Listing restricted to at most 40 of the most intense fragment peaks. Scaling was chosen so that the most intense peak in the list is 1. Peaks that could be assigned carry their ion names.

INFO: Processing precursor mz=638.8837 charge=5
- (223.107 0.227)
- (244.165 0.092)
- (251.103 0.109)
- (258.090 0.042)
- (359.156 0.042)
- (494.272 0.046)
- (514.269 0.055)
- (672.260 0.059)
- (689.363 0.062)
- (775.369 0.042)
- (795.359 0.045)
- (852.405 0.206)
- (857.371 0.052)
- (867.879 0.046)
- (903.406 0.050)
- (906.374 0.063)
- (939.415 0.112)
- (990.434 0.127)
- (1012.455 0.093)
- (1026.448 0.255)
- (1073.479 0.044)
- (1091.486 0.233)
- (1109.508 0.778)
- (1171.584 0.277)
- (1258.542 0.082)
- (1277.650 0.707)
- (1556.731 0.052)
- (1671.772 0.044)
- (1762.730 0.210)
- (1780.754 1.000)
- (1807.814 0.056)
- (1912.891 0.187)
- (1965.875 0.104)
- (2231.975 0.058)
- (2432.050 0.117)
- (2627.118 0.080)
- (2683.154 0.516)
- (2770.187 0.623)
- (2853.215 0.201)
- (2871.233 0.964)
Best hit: no confident match
Measured neutral mass: 3189.382 Da

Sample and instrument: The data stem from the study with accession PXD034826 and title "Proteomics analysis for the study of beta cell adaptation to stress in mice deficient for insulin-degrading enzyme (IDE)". Species of origin: Mus musculus. Experimental condition: strain: NOD; material: pancreatic islets. For digestion, trypsin was used. For these measurements the instrument was timsTOF. Fragments with a clear isotope pattern were recalculated as singly charged ions.